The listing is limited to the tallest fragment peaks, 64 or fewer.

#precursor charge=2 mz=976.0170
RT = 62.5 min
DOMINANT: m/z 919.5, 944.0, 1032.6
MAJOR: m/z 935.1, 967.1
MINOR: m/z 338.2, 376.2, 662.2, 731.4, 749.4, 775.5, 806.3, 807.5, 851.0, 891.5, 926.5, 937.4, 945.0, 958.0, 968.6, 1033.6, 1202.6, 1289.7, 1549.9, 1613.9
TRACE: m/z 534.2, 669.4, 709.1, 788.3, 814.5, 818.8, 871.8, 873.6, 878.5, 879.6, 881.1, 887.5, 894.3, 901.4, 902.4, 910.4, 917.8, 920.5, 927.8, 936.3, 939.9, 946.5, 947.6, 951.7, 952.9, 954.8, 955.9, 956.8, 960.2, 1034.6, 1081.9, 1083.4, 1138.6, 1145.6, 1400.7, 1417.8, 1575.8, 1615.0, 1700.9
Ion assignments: y1 +K(+229.16) (376.2) | y4 +QNL (731.4) | y5 +M(+15.99) (878.5) | y7 +PG (1032.6) | y8 +L (1145.6) | y9 +G (1202.6) | y10 +S (1289.7) | y11 +Q (1417.8) | y13 +PV (1613.9) | y14 +S (1700.9) | y14²⁺ (851.0) | b3 +(+42.01)-AHS (338.2) | b5 +PV (534.2) | b6 +Q (662.2) | b7 +S (749.4) | b8 +G (806.3) | b15 (1575.8) | y11-NH3 (1400.7) | b8-H2O (788.3) | b9-H2O (901.4) | a9 (891.5) | b9 or y15²⁺ (919.5) | p-H2O²⁺ (967.1) | y5 13C (879.6) | y7 13C (1033.6) | y13 13C (1615.0)
Match: (+42.01)-AHSPVQSGLPGM(+15.99)QNLK(+229.16) (confidence 0.99)
PTMs: acetylation on the N-terminus, oxidation on M12 and a TMT 6/10/11-plex tag on K16 | Molecular formula: C81[13C]4H140N23[15N]O26S | Monoisotopic mass: 1950.0196 Da | Precursor error: -0.1 ppm | Explained intensity: 50% | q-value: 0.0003 | Source protein: Isoform A of Serine/threonine-protein kinase 24 (STK24, Q9Y6E0-2) | Protein's organism: Homo sapiens | Precursor neutral mass: 1950.019 Da

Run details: Sample species: Homo sapiens. Sample conditions: fraction: 18. For digestion, trypsin was used. Mass spectrometer: Orbitrap Fusion Lumos. Fragmentation method: CID. Fragment m/z values are accurate only to about 0.5.